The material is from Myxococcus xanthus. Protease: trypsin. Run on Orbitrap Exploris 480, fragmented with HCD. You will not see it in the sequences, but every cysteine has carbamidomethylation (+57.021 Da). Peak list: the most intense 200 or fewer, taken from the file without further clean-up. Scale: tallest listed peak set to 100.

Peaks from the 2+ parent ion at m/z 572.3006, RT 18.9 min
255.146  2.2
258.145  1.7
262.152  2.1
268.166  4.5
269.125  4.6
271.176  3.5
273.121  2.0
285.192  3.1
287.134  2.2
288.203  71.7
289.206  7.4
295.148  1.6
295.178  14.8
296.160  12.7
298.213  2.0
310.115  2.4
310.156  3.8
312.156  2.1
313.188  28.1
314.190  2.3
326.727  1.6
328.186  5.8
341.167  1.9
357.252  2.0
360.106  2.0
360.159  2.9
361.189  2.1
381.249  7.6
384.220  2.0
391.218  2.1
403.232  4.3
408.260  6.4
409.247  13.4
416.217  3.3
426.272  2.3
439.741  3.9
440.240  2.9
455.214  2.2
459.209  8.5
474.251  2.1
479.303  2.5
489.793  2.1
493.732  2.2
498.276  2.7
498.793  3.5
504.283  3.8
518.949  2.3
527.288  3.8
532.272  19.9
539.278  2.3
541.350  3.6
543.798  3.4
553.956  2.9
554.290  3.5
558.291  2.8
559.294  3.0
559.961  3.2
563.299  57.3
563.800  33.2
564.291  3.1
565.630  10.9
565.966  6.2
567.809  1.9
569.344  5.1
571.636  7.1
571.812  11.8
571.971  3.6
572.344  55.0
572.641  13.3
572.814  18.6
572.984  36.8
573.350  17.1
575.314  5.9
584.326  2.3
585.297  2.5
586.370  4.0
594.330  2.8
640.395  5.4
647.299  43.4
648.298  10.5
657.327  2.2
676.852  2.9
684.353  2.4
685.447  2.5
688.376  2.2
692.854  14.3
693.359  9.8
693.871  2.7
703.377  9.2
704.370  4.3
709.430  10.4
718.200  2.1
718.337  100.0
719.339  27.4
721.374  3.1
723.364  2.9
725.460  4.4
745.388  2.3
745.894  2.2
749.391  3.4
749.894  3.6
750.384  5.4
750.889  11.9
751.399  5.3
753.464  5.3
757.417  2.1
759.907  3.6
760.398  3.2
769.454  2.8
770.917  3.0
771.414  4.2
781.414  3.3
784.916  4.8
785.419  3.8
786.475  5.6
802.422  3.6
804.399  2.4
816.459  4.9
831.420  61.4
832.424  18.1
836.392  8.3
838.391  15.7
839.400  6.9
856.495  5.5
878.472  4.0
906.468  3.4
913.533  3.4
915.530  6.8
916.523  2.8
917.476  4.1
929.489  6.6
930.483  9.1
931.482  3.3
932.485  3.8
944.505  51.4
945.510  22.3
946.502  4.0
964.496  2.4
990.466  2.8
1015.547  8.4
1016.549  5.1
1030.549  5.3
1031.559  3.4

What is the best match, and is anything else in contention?
QALLADEDLR (strong)

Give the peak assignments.
y(2) 288.20
y(3) 403.23
y(4) 532.27
y(5) 647.30
y(6) 718.34
y(7) 831.42
y(7)²⁺ 416.22
y(8) 944.51
y(9) 1015.55
b(3) 313.19
b(4) 426.27
y(2)-NH3 271.18
b(3)-H2O 295.18
b(3)-NH3 296.16
b(4)-H2O 408.26
b(4)-NH3 409.25
b(5)-H2O 479.30
b(6)-H2O 594.33
b(7)-H2O 723.36
b(8)-H2O 838.39
a(3) 285.19
p-H2O²⁺ 563.30
internal-ALL 298.21
internal-DED 360.11
y(2) 13C 289.21
b(3) 13C 314.19
p-H2O²⁺ 13C 563.80
y(5) 13C 648.30
y(6) 13C 719.34
y(7) 13C 832.42
b(8)-H2O 13C 839.40
y(8) 13C 945.51
y(9) 13C 1016.55

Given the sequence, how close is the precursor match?
By calculation the m/z is 572.3039, which means an error of -5.7 ppm.

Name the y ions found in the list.
y2, y3, y4, y5, y6, y7, y8 and y9.